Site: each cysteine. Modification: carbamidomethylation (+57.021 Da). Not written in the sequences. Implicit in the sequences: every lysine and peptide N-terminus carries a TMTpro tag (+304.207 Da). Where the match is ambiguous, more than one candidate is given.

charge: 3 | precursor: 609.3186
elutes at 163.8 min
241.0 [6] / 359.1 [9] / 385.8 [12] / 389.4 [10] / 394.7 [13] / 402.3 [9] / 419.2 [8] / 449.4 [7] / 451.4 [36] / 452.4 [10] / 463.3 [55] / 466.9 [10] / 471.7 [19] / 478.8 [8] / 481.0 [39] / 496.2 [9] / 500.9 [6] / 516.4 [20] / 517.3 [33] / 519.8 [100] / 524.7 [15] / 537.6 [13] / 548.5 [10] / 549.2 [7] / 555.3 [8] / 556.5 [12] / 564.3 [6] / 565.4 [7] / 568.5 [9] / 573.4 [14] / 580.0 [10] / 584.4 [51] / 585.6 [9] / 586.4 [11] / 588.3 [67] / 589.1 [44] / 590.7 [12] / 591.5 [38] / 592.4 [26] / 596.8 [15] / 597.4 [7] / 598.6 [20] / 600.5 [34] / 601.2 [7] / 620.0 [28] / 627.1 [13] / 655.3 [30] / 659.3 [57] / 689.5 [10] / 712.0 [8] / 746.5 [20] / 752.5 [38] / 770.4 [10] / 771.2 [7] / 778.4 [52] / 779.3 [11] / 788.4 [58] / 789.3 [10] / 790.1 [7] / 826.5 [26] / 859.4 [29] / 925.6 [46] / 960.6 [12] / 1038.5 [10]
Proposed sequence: EWSAFLEAADNLR (prob. 99%)
Elemental formula: C76[13C]7H125N19[15N]2O25; Share of listed intensity explained: 49%; Backbone bonds with an ion: 8 of 12; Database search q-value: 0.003; Organism: Homo sapiens; Observed mass: 1824.934 Da
Ion assignments:
385.8  y7-H2O^2
394.7  y7^2
402.3  y3
451.4  y8^2
517.3  y4
519.8  b6^2
524.7  y9^2
584.4  b7^2
588.3  y5
620.0  b8^2
655.3  b9^2
659.3  y6
778.4  b4
779.3  b4 isotope
788.4  y7
789.3  y7 isotope
826.5  b12^2
925.6  b5
1038.5  b6

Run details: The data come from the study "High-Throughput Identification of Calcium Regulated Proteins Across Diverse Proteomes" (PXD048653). Species sampled: Homo sapiens. HEK293T lysate mixed with EGTA, CaCl2, MgCl2 or both, heated 42-62 °C, soluble fraction collected; reduced, alkylated, SP3 cleanup, LysC/trypsin digestion, TMTpro labelling, fractionation; Orbitrap Eclipse LC-MS/MS. Conditions of this sample: strain: HEK293T; material: cell lysate, soluble fraction after heating; treatment: thermal gradient 42-62 °C (PISA); fraction: 3. The proteins underwent trypsin digestion. Fragmentation: CID; instrument: Orbitrap Eclipse. Expect fragment mass errors of up to 0.5 m/z.